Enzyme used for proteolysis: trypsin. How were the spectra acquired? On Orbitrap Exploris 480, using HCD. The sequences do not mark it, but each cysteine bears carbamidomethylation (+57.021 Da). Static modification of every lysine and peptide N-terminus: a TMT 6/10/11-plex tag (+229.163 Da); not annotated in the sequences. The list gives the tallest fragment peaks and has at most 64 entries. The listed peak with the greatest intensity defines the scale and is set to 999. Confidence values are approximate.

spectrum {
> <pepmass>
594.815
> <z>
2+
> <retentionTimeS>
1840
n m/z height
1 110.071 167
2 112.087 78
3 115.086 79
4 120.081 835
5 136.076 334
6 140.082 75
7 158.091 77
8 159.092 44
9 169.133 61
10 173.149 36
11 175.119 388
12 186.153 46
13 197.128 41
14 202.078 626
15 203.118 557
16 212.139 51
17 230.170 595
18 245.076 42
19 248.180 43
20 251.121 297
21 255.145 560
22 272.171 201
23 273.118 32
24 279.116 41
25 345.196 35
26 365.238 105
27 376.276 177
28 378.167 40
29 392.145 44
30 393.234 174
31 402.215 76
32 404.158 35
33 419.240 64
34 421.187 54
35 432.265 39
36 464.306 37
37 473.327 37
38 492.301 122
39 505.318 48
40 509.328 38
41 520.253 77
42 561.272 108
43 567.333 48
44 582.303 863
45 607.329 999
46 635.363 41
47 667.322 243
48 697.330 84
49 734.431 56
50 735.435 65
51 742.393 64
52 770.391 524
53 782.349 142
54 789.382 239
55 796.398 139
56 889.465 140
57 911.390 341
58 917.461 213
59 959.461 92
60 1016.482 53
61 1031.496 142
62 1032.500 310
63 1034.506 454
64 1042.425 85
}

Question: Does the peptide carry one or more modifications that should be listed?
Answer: None to report.

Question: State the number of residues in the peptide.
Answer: The peptide has 7 residues.

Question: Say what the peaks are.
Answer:
- 607.329: b3
- 582.303: y4
- 120.081: Imm-F
- 230.170: intact tag
- 255.145: y2-NH3
- 770.391: b4
- 175.119: y1
- 136.076: Imm-Y
- 917.461: b5
- 272.171: y2
- 393.234: b1
- 889.465: a5
- 796.398: y6
- 492.301: b2
- 365.238: a1
- 697.330: y5
- 112.087: Imm-R-NH3
- 158.091: y1-NH3
- 402.215: y3-NH3
- 742.393: a4
- 419.240: y3
- 378.167: int. VDY
- 464.306: a2

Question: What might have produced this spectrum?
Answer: YVDYFPR (prob. 0.99)

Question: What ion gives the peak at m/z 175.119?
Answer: The peak at m/z 175.119 is the ion y1, which here means the last residue (R), charge 1+.

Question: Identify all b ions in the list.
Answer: b1, b2, b3, b4 and b5.